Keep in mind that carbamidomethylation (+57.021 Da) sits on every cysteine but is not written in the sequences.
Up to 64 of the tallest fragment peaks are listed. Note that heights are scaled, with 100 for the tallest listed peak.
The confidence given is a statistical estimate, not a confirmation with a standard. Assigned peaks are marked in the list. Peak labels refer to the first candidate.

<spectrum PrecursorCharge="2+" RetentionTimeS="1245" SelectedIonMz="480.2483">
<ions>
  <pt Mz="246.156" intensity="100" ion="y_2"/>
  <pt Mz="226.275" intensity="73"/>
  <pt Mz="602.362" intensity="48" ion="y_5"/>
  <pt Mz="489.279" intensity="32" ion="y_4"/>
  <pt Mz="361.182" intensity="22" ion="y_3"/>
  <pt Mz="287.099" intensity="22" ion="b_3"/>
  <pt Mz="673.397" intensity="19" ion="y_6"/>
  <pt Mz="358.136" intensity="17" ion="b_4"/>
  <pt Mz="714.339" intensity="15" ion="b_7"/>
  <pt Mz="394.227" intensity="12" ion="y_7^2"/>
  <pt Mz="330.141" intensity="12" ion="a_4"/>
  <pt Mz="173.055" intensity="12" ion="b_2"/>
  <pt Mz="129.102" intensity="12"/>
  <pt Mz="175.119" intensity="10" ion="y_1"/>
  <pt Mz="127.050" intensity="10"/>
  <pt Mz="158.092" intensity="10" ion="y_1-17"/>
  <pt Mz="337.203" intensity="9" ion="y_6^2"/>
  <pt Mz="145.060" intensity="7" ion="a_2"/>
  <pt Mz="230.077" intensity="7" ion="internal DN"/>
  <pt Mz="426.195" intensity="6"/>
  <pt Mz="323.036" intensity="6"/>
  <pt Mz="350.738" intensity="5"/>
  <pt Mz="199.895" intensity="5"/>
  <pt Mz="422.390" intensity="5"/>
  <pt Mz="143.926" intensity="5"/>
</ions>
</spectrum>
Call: GDNALKDAR (near certain)
Molecular formula: C38H66N14O15; Share of listed intensity explained: 73%; Bonds covered: 7 of 8; Precursor neutral mass: 958.482 Da

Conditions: Species listed for the study: Synechocystis sp. PCC 6803 and Chlamydomonas reinhardtii. Protein cleavage by trypsin. Spectra were acquired by HCD fragmentation.